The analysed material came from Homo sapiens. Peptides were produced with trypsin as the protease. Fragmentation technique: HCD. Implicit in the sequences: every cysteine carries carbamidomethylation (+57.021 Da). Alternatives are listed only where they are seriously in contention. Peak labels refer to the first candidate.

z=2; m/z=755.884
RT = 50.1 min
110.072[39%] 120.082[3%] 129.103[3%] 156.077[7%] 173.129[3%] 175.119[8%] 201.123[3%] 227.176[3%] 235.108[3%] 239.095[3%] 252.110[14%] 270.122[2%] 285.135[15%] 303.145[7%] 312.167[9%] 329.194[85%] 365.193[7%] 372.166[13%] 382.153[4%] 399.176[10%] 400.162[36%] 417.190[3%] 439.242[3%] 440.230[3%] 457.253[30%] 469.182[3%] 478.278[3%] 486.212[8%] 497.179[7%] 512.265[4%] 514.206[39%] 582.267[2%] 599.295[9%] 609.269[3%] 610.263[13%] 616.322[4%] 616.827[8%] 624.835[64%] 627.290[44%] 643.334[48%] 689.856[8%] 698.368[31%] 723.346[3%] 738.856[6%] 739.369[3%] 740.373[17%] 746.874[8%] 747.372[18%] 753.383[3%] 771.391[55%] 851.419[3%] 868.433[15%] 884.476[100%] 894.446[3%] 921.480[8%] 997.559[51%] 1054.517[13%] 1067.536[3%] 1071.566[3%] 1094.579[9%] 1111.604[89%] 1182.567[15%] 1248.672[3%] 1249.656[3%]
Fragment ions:
| m/z | ion |
|---|---|
| 175.119 | y1 +R |
| 329.194 | y3 +PG |
| 457.253 | y4 +Q |
| 643.334 | y5 +W |
| 771.391 | y6 +Q |
| 884.476 | y7 +L |
| 997.559 | y8 +I |
| 1111.604 | y9 +N |
| 1248.672 | y10 +H |
| 624.835 | y10²⁺ |
| 698.368 | y11²⁺ +F |
| 400.162 | b3 +N[Deamidated]FH |
| 514.206 | b4 +N |
| 627.290 | b5 +I |
| 740.373 | b6 +L |
| 868.433 | b7 +Q |
| 1054.517 | b8 +W |
| 1182.567 | b9 +Q |
| 312.167 | y3-NH3 |
| 439.242 | y4-H2O |
| 440.230 | y4-NH3 |
| 1094.579 | y9-NH3 |
| 616.322 | y10-NH3²⁺ |
| 689.856 | y11-NH3²⁺ |
| 382.153 | b3-H2O |
| 497.179 | b4-NH3 |
| 610.263 | b5-NH3 |
| 723.346 | b6-NH3 |
| 235.108 | a2 |
| 372.166 | a3 |
| 486.212 | a4 |
| 599.295 | a5 |
| 746.874 | precursor-H2O²⁺ |
| 747.372 | precursor-NH3²⁺ |
| 227.176 | internal IL |
| 252.110 | internal HN |
| 285.135 | internal FH |
| 365.193 | internal HNI |
| 399.176 | internal FHN |
| 478.278 | internal HNIL |
| 512.265 | internal FHNI |
| 110.072 | imm H |
| 120.082 | imm F |
ID: N[Deamidated]FHNILQWQPGR (99%)
PTMs: deamidation on N1
Molecular formula: C69H99N21O18
Theoretical neutral mass: 1509.7477 Da
Share of listed intensity explained: 92%
Protein: Interleukin-22 receptor subunit alpha-2 (IL22RA2, Q969J5)
Protein positions: 40-51
Taxon: Homo sapiens
Residues the ladder does not order: P10-G11